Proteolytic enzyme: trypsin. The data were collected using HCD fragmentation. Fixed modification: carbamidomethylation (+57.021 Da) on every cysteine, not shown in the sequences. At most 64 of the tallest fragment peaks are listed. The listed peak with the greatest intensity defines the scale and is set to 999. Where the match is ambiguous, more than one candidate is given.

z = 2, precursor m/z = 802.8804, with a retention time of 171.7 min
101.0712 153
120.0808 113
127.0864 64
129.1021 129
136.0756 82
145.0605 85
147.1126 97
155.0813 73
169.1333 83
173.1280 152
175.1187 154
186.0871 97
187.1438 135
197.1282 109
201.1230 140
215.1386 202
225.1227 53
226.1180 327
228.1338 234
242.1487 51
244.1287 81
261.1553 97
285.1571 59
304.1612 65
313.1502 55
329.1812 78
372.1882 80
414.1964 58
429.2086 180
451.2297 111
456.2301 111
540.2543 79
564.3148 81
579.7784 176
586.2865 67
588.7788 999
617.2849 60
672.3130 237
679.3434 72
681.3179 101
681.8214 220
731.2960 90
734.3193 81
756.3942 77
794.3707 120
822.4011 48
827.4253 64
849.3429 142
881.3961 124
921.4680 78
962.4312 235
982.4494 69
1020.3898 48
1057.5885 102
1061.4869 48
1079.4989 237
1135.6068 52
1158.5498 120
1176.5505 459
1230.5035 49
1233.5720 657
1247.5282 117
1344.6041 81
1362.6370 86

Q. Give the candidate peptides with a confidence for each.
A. [Carbamyl]-TVQGPPTSDDIFER, probability 99%

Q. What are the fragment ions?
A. y10^2+ (588.78), y11 (1233.57), y10 (1176.55), b2-18 (226.12), y12-18^2+ (672.31), y9 (1079.50), internal VQ (228.13), b4 (429.21), y10-18^2+ (579.78), y1 (175.12), imm. Q (101.07), y7 (881.40), y6 (794.37), y10-18 (1158.55), imm. F (120.08), y3 (451.23), y12^2+ (681.32), internal QG (186.09), b1 (145.06), y4 (564.31), y12-17 (1344.60), b2 (244.13), b3 (372.19), y9^2+ (540.25), internal GP (155.08), y5 (679.34), y8 (982.45), y2 (304.16), internal GP-28 (127.09), y11^2+ (617.28), internal VQG (285.16), y9-18 (1061.49)

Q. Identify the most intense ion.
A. The peak at m/z 588.7788 is y10^2+: the last 10 residues (PPTSDDIFER), charge 2+.

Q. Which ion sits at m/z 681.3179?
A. That peak, m/z 681.3179, is y12^2+: the last 12 residues (QGPPTSDDIFER), charge 2+.

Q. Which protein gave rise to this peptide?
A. Ornithine aminotransferase, mitochondrial (OAT, P04181), residues 33 to 46.